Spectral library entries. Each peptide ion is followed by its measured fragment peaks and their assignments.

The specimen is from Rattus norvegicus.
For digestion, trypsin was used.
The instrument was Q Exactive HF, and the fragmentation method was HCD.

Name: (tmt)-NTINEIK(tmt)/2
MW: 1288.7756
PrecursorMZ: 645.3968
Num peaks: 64
110.072 101
136.076 84
173.150 61
175.119 57
175.157 63
230.171 860 cleaved tag
248.181 173
273.213 41
315.260 155
343.255 365
344.213 84 b1
376.276 338 y1
433.300 53
442.325 73
445.261 95 b2
458.282 299
463.308 46
471.313 45
472.756 52
487.270 56
489.362 104 y2
499.346 126
517.318 76
527.302 78
532.280 181
544.314 97
545.314 755
546.284 62
554.378 45
558.346 83 b3
574.326 93
577.354 70
582.389 67
584.321 61
599.371 52
600.359 74
601.351 55
602.335 349
612.874 65
613.337 91
616.352 84
617.368 196
618.368 999
623.386 64
627.354 49
628.353 260
635.868 42
636.389 173 prec-18^2
636.887 244 prec-17^2
672.389 52 b4
690.430 42
732.445 122 y4
801.432 129 b5
845.533 66 y5
889.491 42
914.519 81 b6
946.569 123 y6
1060.626 67
1061.615 41
1115.614 49
1130.676 72
1131.672 244
1132.666 363
1136.657 75
P(correct): 0.99

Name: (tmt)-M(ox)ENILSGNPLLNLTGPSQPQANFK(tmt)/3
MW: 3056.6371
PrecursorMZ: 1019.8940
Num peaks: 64
183.150 120 int(PL-28)
211.145 88 int(PL)
228.135 63 int(NI)
230.171 221 cleaved tag
259.104 75 int(SGN)
313.151 70 int(PSQ)
376.276 328 y1
423.735 70
438.271 117 int(NPLL)
467.270 120 y6^2
475.349 83
505.300 60
523.346 95 y2
530.274 63
552.784 111
570.277 94
601.309 221
623.345 74 y9^2
633.808 61
635.341 69
637.387 130 y3
649.337 63
651.858 58 y10^2
657.847 72
703.834 72
708.426 146 y4
713.822 85
717.468 65
733.376 157 b4
735.392 106
749.339 216
798.874 228
799.363 194
807.421 78
822.417 75
827.961 202
845.526 72
846.455 233 b5
848.452 139
848.910 71
849.442 72
905.490 194
905.928 73
916.573 116
920.510 201 y15-17^2
933.536 999 y6
948.497 59
974.513 69
990.518 90 b7
991.546 265
993.213 66
1021.527 77
1029.658 87
1040.552 127
1104.559 562 b8
1245.682 231 y9
1256.792 97
1257.770 71
1302.703 287 y10
1314.686 78 b10
1403.751 195 y11
1427.776 81 b11
1450.732 64
1630.870 70 y13
P(correct): 0.99